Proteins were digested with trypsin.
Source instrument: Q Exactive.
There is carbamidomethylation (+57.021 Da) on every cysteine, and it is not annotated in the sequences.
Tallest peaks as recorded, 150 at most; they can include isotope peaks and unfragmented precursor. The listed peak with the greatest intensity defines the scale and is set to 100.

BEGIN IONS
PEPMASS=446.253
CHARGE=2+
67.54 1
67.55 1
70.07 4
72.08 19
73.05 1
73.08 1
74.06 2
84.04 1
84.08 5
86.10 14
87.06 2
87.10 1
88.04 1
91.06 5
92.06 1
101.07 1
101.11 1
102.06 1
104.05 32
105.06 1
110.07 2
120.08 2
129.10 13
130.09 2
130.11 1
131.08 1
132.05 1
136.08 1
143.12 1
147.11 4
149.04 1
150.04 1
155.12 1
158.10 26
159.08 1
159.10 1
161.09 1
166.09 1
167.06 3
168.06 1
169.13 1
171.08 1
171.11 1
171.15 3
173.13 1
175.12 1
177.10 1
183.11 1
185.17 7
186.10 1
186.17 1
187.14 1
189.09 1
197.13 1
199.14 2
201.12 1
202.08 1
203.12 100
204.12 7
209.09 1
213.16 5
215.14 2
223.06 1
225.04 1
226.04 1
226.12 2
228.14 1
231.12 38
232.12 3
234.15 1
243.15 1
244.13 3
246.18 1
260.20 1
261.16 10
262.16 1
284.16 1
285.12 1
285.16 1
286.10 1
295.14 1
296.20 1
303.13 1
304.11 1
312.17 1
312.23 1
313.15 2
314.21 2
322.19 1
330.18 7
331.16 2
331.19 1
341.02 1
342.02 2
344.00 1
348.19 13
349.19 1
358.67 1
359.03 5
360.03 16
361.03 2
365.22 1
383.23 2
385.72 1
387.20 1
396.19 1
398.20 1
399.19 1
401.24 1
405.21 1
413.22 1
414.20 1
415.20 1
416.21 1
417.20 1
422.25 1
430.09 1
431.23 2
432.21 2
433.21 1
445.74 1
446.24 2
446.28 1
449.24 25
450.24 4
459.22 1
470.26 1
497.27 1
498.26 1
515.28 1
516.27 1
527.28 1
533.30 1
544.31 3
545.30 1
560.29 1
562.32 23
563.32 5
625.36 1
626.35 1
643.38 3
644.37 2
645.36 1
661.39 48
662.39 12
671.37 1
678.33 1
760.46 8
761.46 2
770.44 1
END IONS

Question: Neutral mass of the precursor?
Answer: A neutral mass of 890.491 Da follows from (m/z − 1.00728) × 2.

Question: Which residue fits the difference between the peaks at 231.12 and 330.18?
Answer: The spacing of 99.06 matches valine (V), whose residue mass is 99.07.

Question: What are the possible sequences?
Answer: MVVLTSNK
Estimated probability: 0.99
Other possibilities: none in contention

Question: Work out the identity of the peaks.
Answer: 72.08 is V immonium | 73.08 is V immonium M+1 | 74.06 is T immonium | 84.08 is K-NH3 immonium | 86.10 is L/I immonium | 87.06 is N immonium | 87.10 is L/I immonium M+1 | 101.11 is K immonium | 104.05 is M immonium | 105.06 is M immonium M+1 | 129.10 is y1-H2O | 130.09 is y1-NH3 | 130.11 is y1-H2O M+1 | 147.11 is y1 | 161.09 is internal-TS-CO | 171.08 is internal-TS-H2O | 171.15 is internal-VV-CO | 185.17 is internal-VL-CO | 186.17 is internal-VL-CO M+1 | 187.14 is internal-LT-CO | 189.09 is internal-TS | 197.13 is internal-LT-H2O | 199.14 is internal-VV | 202.08 is internal-SN | 203.12 is a2 | 204.12 is a2 M+1 | 213.16 is internal-VL | 215.14 is internal-LT | 231.12 is b2 | 232.12 is b2 M+1 | 243.15 is y2-H2O | 244.13 is y2-NH3 | 261.16 is y2 | 262.16 is y2 M+1 | 285.12 is internal-TSN-H2O | 296.20 is internal-VLT-H2O | 303.13 is internal-TSN | 312.23 is internal-VVL | 314.21 is internal-VLT | 322.19 is y6-H2O^2 | 330.18 is b3 | 348.19 is y3 | 349.19 is y3 M+1 | 401.24 is internal-VLTS | 416.21 is internal-LTSN | 431.23 is y4-H2O | 432.21 is y4-NH3 | 433.21 is y4-NH3 M+1 | 449.24 is y4 | 450.24 is y4 M+1 | 545.30 is y5-NH3 | 562.32 is y5 | 563.32 is y5 M+1 | 643.38 is y6-H2O | 644.37 is y6-NH3 | 661.39 is y6 | 662.39 is y6 M+1 | 760.46 is y7 | 761.46 is y7 M+1